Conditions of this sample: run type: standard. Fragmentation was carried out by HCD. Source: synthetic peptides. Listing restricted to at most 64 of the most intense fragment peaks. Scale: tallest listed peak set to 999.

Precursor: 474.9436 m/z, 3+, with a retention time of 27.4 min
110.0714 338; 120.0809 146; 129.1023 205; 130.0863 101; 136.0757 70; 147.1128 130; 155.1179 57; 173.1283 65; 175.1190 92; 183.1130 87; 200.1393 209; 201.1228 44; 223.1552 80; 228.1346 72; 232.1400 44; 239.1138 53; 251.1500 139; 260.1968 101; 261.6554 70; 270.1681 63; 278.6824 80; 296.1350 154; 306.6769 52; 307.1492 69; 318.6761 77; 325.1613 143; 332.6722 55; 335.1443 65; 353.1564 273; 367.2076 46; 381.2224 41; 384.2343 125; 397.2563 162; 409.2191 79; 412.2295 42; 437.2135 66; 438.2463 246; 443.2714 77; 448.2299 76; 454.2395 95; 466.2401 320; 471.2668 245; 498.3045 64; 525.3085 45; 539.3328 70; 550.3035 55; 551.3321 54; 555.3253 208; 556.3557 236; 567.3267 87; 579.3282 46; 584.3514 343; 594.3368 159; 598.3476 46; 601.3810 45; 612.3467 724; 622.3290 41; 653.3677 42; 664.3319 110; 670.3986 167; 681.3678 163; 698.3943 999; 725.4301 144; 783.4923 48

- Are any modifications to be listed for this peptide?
  The answer is no.

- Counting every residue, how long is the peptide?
  Residues: 13.

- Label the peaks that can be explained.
  y1: 147.1128
y2: 260.1968
y3: 397.2563
y4: 498.3045
y5: 555.3253
y6: 612.3467
y6²⁺: 306.6769
y7: 725.4301
y11²⁺: 598.3476
b2: 228.1346
b3: 384.2343
b4: 471.2668
b5: 584.3514
b6: 698.3943
y1-H2O: 129.1023
y1-NH3: 130.0863
y6-H2O: 594.3368
b3-NH3: 367.2076
b4-NH3: 454.2395
b5-NH3: 567.3267
b6-NH3: 681.3678
a2: 200.1393
a4: 443.2714
a5: 556.3557
a6: 670.3986
int(SL-CO): 173.1283
int(SL-H2O): 183.1130
int(SL): 201.1228
int(HL-CO): 223.1552
int(TH): 239.1138
int(HL): 251.1500
int(GTH): 296.1350
int(GGTH): 353.1564
int(GTHL): 409.2191
H immonium: 110.0714

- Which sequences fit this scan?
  {"NLRSLNLGGTHLK": "99%"}

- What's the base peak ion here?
  The ion b6 gives the peak at m/z 698.3943; it corresponds to the first 6 residues (NLRSLN), charge 1+.

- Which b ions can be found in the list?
  b2, b3, b4, b5 and b6.